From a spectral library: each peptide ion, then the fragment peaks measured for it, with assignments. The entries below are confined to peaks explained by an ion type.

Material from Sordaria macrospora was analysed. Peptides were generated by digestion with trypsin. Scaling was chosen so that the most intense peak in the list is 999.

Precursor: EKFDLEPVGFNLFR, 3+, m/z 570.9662
169.13	217	int(PV-CO)
175.12	83	y_1
177.10	69	int(GF-CO)
197.13	63	int(PV)
205.10	12	int(GF)
227.10	96	int(EP)
240.13	70	b_2-H2O
243.13	16	int(LE)
254.15	19	int(PVG)
258.14	28	b_2
262.12	10	int(FN)
263.10	21	int(FD)
305.16	33	y_2-NH3
319.14	36	int(GFN)
322.19	53	y_2
376.19	20	int(FDL)
387.20	17	b_3-H2O
405.21	12	b_3
435.27	64	y_3
475.26	16	y_8++
502.23	99	b_4-H2O
520.24	30	b_4
532.28	53	y_4-NH3
549.31	204	y_4
615.31	90	b_5-H2O
633.32	55	b_5
696.38	106	y_5
736.37	33	y_6-NH3
744.36	131	b_6-H2O
753.40	999	y_6
762.37	144	b_6
852.47	222	y_7
949.53	222	y_8
Certainty: very high

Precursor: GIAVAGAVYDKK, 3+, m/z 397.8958
84.08	52	immonium K-NH3
86.10	257	immonium L/I
101.07	12	int(AG-CO)
129.07	28	int(AG)
129.10	113	y_1-H2O
130.09	21	y_1-NH3
136.08	22	immonium Y
143.12	999	a_2
147.11	49	y_1
171.11	325	b_2
200.10	39	int(AGA)
228.13	25	int(VAG)
242.15	49	b_3
244.13	25	int(DK)
257.20	20	y_2-H2O
275.21	102	y_2
299.17	40	int(AVAG)
390.23	36	y_3
390.72	29	y_7++
407.19	26	int(YDK)
553.30	118	y_4
652.37	73	y_5
723.40	37	y_6
780.42	181	y_7
851.46	429	y_8
Certainty: very high

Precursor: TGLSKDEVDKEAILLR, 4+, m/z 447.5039
131.08	241	a_2
143.12	456	int(GL-CO)
159.08	232	b_2
171.11	155	int(GL)
173.13	36	int(LS-CO)
175.12	350	y_1
198.12	60	int(SK-H2O)
201.12	50	int(LS)
216.13	213	int(SK)
217.08	26	int(DE-CO)
244.13	118	int(KD)
245.08	121	int(DE)
271.18	86	y_2-NH3
288.20	377	y_2
331.16	52	int(SKD)
373.17	37	int(KDE)
384.26	32	y_3-NH3
401.29	926	y_3
421.77	86	y_7++
444.25	27	int(LSKD)
460.20	39	int(SKDE)
514.37	533	y_4
562.65	143	y_15+++
585.41	999	y_5
592.80	34	b_11-H2O++
696.44	31	y_6-H2O
714.45	905	y_6
714.90	111	y_12++
749.41	35	y_13-H2O++
842.54	183	y_7
957.58	204	y_8
1056.63	52	y_9
1185.67	46	y_10
1300.70	437	y_11
1515.84	695	y_13
1628.92	95	y_14
Certainty: very high